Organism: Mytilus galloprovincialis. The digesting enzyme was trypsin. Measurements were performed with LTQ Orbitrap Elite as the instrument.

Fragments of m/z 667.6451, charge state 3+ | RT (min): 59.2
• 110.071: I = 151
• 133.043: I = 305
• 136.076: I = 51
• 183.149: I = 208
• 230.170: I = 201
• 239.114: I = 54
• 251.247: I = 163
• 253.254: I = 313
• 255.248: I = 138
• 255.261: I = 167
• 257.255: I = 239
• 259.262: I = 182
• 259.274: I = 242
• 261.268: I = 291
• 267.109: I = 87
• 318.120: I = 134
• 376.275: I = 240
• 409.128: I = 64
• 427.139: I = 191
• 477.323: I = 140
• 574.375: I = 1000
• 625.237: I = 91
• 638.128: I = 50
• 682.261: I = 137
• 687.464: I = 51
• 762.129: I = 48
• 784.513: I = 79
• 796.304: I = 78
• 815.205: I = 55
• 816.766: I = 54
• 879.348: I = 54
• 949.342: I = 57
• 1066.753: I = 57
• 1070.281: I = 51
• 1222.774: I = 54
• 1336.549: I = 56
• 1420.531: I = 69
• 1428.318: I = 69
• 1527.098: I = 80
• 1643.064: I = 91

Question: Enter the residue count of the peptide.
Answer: 15 residues in total.

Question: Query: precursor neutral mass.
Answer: With 1.00728 as the proton mass, (m/z − 1.00728) × 3 = 1999.913 Da.

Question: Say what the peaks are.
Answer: {"110.071": "imm(H)", "133.043": "imm(C(cam))", "230.170": "cleaved tag", "239.114": "a2", "267.109": "b2", "376.275": "y1", "409.128": "b3-H2O", "427.139": "b3", "477.323": "y2", "574.375": "y3", "625.237": "b5", "682.261": "b6", "687.464": "y4", "784.513": "y5", "796.304": "b7", "879.348": "b8-H2O"}

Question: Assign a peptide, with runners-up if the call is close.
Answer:
* HEC(+57.02)PTGNTC(+57.02)C(+57.02)PLPTK(+229.16) (99%)

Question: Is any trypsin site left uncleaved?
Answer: No missed sites.

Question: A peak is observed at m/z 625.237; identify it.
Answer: You are looking at b5 at m/z 625.237, which corresponds to the first 5 residues (HECPT), charge 1+.

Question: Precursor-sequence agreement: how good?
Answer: By calculation the m/z is 667.6445, which means an error of +0.9 ppm.